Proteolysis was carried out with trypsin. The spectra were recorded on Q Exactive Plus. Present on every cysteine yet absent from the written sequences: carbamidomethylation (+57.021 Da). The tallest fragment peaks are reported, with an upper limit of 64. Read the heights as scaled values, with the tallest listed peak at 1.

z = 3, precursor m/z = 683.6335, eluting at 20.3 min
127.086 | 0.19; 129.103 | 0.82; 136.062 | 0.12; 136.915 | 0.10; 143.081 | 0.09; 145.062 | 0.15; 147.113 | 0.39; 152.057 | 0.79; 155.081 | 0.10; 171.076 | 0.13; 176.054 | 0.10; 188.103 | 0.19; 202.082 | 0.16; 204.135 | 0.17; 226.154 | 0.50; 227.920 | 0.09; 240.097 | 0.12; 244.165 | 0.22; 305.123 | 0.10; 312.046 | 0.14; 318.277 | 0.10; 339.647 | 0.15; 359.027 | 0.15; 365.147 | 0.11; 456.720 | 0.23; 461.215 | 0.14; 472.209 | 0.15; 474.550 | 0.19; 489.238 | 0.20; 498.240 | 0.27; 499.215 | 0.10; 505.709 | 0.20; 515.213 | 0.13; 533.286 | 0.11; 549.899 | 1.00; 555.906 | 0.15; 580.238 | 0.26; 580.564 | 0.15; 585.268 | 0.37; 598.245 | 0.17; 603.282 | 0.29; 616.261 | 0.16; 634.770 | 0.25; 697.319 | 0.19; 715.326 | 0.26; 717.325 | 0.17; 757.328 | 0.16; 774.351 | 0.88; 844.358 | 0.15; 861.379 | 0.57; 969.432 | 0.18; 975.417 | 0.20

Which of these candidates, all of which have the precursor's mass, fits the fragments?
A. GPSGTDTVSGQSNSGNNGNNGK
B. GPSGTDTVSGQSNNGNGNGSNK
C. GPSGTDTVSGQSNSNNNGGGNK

A - GPSGTDTVSGQSNSGNNGNNGK. The matched b and y ions number 12 for A, 8 for B and 10 for C.

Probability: 99%
Marked peaks: {"y8": 774.351, "y1-H2O": 129.103, "y9": 861.379, "y1": 147.113, "y6": 603.282, "b8": 715.326, "y5": 489.238, "y10": 975.417, "a2": 127.086, "b8-H2O": 697.319, "b11-H2O": 969.432, "b7-H2O": 598.245, "y2": 204.135, "y7": 717.325, "b7": 616.261, "y8-NH3": 757.328, "y9-NH3": 844.358, "y5-NH3": 472.209, "b6": 515.213, "b2": 155.081}